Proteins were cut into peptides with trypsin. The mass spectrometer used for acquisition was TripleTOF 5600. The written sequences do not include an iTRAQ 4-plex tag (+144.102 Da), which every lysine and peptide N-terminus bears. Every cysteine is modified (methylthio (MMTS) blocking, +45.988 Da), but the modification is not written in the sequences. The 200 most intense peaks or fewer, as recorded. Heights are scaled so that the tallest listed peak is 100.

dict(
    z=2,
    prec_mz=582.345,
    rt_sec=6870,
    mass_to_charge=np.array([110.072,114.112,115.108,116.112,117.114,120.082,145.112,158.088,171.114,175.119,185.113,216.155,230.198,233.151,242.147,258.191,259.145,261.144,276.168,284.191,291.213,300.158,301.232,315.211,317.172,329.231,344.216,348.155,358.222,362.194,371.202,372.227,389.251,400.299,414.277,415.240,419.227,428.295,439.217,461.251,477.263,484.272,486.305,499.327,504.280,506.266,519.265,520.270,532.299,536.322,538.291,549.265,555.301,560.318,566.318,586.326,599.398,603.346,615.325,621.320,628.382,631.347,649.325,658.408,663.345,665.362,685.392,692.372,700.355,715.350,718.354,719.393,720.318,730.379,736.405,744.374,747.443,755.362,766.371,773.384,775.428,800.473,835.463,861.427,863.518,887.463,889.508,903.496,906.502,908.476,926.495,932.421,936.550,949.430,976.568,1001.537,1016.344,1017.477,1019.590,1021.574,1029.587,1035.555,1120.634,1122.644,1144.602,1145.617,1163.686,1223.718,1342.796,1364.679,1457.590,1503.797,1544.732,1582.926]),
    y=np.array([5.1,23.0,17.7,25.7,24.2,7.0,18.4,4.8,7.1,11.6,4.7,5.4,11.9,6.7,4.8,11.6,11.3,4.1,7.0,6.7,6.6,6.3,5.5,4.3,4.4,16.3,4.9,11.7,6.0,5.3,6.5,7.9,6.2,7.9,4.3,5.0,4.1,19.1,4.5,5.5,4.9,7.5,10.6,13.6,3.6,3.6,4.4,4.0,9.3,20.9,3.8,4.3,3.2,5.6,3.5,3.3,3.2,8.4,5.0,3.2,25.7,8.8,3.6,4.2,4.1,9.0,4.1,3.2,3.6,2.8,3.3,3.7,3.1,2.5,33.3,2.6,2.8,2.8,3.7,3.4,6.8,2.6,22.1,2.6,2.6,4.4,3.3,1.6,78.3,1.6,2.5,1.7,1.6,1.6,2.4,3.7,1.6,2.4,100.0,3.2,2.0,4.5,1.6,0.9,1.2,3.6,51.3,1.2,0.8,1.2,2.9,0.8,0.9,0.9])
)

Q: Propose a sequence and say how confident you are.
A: LAVAEFLTR, 0.99

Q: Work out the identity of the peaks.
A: y1 +R (175.119), y2 +T (276.168), y3 +L (389.251), y4 +F (536.322), y5 +E (665.362), y6 +A (736.405), y7 +V (835.463), y8 +A (906.502), b1 +L (258.191), b2 +A (329.231), b3 +V (428.295), b4 +A (499.327), b5 +E (628.382), y2-NH3 (259.145), y3-NH3 (372.227), a1 (230.198), a2 (301.232), a3 (400.299), parent (1163.686), internal AEF (348.155), Imm-F (120.082), tag reporter (114.112), tag reporter (115.108), tag reporter (116.112), tag reporter (117.114)